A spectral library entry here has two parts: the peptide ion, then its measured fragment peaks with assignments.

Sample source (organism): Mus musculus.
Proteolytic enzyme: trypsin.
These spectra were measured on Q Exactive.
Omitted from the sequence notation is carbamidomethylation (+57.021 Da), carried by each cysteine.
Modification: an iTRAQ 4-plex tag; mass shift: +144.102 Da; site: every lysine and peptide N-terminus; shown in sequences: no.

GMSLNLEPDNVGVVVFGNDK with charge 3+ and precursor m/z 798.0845
110.071 ... 4
120.081 ... 14 "imm F"
129.102 ... 4
136.075 ... 3
145.108 ... 10 "cleaved tag"
159.092 ... 4
171.149 ... 8 "internal-VV-28"
199.144 ... 5 "internal-VV"
202.130 ... 4 "b1"
213.087 ... 17 "internal-PD"
214.118 ... 5 "internal-NV"
219.149 ... 4
228.183 ... 6
256.165 ... 10 "internal-VGV"
282.108 ... 4
291.215 ... 66 "y1"
299.135 ... 9
305.176 ... 4 "a2"
327.129 ... 40 "internal-PDN"
333.171 ... 9 "b2"
348.236 ... 4
381.176 ... 3
398.203 ... 10
402.192 ... 10 "b3-18"
406.242 ... 17 "y2"
420.203 ... 18 "b3"
426.198 ... 13 "internal-PDNV"
438.198 ... 4
443.196 ... 8
448.183 ... 4
466.192 ... 12
471.190 ... 16
483.220 ... 9 "internal-PDNVG"
505.292 ... 7 "a4"
515.277 ... 15 "b4-18"
520.284 ... 14 "y3"
533.288 ... 19 "b4"
554.294 ... 3
565.261 ... 4
577.306 ... 52 "y4"
582.290 ... 5 "internal-PDNVGV"
619.336 ... 6 "a5"
646.330 ... 4
647.330 ... 80 "b5"
649.323 ... 6
657.828 ... 12
677.824 ... 4
707.347 ... 4 "y5-17"
724.375 ... 58 "y5"
732.420 ... 9 "a6"
760.414 ... 49 "b6"
806.420 ... 3 "y6-17"
823.443 ... 32 "y6"
861.463 ... 10 "a7"
871.453 ... 5 "b7-18"
872.432 ... 11 "b7-17"
888.457 ... 5
889.457 ... 100 "b7"
922.511 ... 22 "y7"
1021.576 ... 4 "y8"
1078.600 ... 17 "y9"
1101.534 ... 5 "b9"
1215.582 ... 8 "b10"
1371.670 ... 7 "b12"
Chance of being right: 99%

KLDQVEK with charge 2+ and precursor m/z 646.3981
110.071 ... 21
145.109 ... 58 "cleaved tag"
158.092 ... 8
163.118 ... 20
175.119 ... 28
178.210 ... 9
188.150 ... 5
202.129 ... 13
216.146 ... 6
228.183 ... 23
235.119 ... 8
245.173 ... 8
246.156 ... 12
249.098 ... 7
258.194 ... 6
260.136 ... 11
263.114 ... 15
273.168 ... 11
291.215 ... 100 "y1"
301.200 ... 6
308.172 ... 8
317.192 ... 7
320.134 ... 23
321.137 ... 24
362.251 ... 15
377.157 ... 5
378.245 ... 9
388.229 ... 6
388.267 ... 17
402.246 ... 12 "y2-18"
404.299 ... 6
417.306 ... 6 "b1"
420.258 ... 18 "y2"
420.311 ... 8
430.240 ... 5
445.232 ... 7
446.234 ... 17
518.276 ... 8
519.324 ... 8 "y3"
539.248 ... 11
547.282 ... 12
556.311 ... 6
575.278 ... 32
582.287 ... 5
603.396 ... 12
629.288 ... 6
629.376 ... 15 "y4-18"
630.361 ... 6 "y4-17"
637.398 ... 5 "precursor-18(2+)"
652.363 ... 6
685.364 ... 10
762.411 ... 9 "y5"
773.479 ... 14 "b4"
858.481 ... 7
867.420 ... 6
872.544 ... 10 "b5"
875.493 ... 18 "y6"
924.438 ... 8
1001.584 ... 10 "b6"
1019.597 ... 9
1021.492 ... 12
1031.552 ... 5
1146.587 ... 6
1147.697 ... 44
Chance of being right: 95%

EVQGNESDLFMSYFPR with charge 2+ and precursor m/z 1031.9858
120.081 ... 13 "imm F"
134.990 ... 6
136.075 ... 11 "imm Y"
140.082 ... 7
141.362 ... 5
145.109 ... 24 "cleaved tag"
151.238 ... 6
158.093 ... 9 "y1-17"
163.936 ... 5
165.253 ... 6
175.119 ... 14 "y1"
177.829 ... 5
200.890 ... 6
229.276 ... 6
246.157 ... 52 "a1"
251.120 ... 7
255.145 ... 41 "y2-17"
272.171 ... 20 "y2"
274.152 ... 100 "b1"
283.103 ... 8
291.214 ... 9
325.659 ... 8
345.227 ... 14 "a2"
348.137 ... 10
373.221 ... 31 "b2"
402.213 ... 14 "y3-17"
501.279 ... 21 "b3"
558.300 ... 8 "b4"
632.260 ... 7
669.335 ... 14 "y5"
672.339 ... 12 "b5"
727.290 ... 7
869.808 ... 8
879.389 ... 8
986.426 ... 10 "b8-17"
1001.678 ... 8
1003.438 ... 17 "b8"
1060.524 ... 37 "y8"
1562.694 ... 14 "y13"
1989.561 ... 9
Chance of being right: 99%

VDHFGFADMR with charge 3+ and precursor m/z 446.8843
104.053 ... 3 "imm M"
110.071 ... 19 "imm H"
120.081 ... 100 "imm F"
136.076 ... 6
145.108 ... 6 "cleaved tag"
149.045 ... 6
158.092 ... 8 "y1-17"
167.055 ... 3
174.070 ... 5
175.119 ... 22 "y1"
177.102 ... 9 "internal-FG-28"
193.653 ... 3
205.097 ... 6 "internal-FG"
216.182 ... 2 "a1"
219.080 ... 2
225.043 ... 2
225.098 ... 3 "internal-DH-28"
225.633 ... 3
227.103 ... 3
234.182 ... 2
234.638 ... 35
242.180 ... 4
244.177 ... 4 "b1"
246.156 ... 6
248.635 ... 9 "b3(2+)"
253.093 ... 2 "internal-DH"
256.177 ... 6
276.134 ... 2 "internal-GFA"
289.133 ... 10 "y2-17"
291.215 ... 3
298.722 ... 15
306.159 ... 85 "y2"
308.172 ... 4
322.169 ... 4 "b4(2+)"
334.138 ... 3 "internal-FAD"
341.018 ... 3
342.018 ... 6
343.015 ... 5
350.680 ... 12 "b5(2+)"
359.028 ... 11
359.204 ... 38 "b2"
360.029 ... 20
361.026 ... 17
391.161 ... 3 "internal-GFAD"
397.268 ... 2
404.159 ... 2 "y3-17"
410.217 ... 4
421.186 ... 4 "y3"
468.269 ... 20 "a3"
478.254 ... 4 "b3-18"
488.282 ... 5
492.223 ... 9 "y4"
496.264 ... 26 "b3"
518.309 ... 4
519.311 ... 8
596.437 ... 6
617.325 ... 4
624.433 ... 2
639.292 ... 9 "y5"
679.289 ... 2 "y6-17"
696.313 ... 27 "y6"
700.353 ... 3 "b5"
714.378 ... 10
843.381 ... 4 "y7"
Chance of being right: 99%